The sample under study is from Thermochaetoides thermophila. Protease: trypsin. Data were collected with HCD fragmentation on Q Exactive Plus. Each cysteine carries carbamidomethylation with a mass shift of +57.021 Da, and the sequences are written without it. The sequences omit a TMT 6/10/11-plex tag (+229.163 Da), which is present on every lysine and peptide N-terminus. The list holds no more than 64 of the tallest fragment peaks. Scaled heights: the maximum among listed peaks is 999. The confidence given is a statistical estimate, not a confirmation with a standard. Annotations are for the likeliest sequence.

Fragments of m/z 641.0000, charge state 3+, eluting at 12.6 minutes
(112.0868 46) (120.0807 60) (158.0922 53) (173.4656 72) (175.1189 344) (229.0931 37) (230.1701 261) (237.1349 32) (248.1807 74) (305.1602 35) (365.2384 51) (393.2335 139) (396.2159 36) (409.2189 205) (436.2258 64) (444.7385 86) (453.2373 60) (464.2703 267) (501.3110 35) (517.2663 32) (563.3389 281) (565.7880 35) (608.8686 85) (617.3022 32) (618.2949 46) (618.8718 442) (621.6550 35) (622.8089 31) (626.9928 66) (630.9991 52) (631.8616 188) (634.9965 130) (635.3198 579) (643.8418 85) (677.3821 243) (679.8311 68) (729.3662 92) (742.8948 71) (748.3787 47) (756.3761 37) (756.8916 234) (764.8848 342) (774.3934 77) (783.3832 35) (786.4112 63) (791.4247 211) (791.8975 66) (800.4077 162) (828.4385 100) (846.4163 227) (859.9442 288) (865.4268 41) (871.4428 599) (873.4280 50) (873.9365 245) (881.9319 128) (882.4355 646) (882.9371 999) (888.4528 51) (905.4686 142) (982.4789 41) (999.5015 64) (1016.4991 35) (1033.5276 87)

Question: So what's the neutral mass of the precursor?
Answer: That works out to 1919.978 Da: (m/z − 1.00728) × 3.

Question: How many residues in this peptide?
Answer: 14 residues.

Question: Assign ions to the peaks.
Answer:
m/z 175.1189: y1
m/z 409.2189: y3
m/z 635.3198: y5
m/z 396.2159: y6^2
m/z 444.7385: y7^2
m/z 565.7880: y9^2
m/z 622.8089: y10^2
m/z 679.8311: y11^2
m/z 729.3662: y12^2
m/z 764.8848: y13^2
m/z 393.2335: b1
m/z 464.2703: b2
m/z 563.3389: b3
m/z 677.3821: b4
m/z 791.4247: b5
m/z 905.4686: b6
m/z 1033.5276: b7
m/z 643.8418: b9^2
m/z 756.8916: b11^2
m/z 800.4077: b12^2
m/z 873.9365: b13^2
m/z 158.0922: y1-17
m/z 305.1602: y2-17
m/z 617.3022: y5-18
m/z 871.4428: y7-17
m/z 436.2258: y7-17^2
m/z 999.5015: y8-17
m/z 756.3761: y13-17^2
m/z 774.3934: b5-17
m/z 1016.4991: b7-17
m/z 748.3787: b11-17^2
m/z 791.8975: b12-17^2
m/z 865.4268: b13-17^2
m/z 365.2384: a1
m/z 634.9965: p-18^3
m/z 229.0931: int(NN)
m/z 112.0868: immonium R-17
m/z 120.0807: immonium F
m/z 230.1701: cleaved tag

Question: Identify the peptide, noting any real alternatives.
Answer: YAVNNNQPRPESFR (0.99)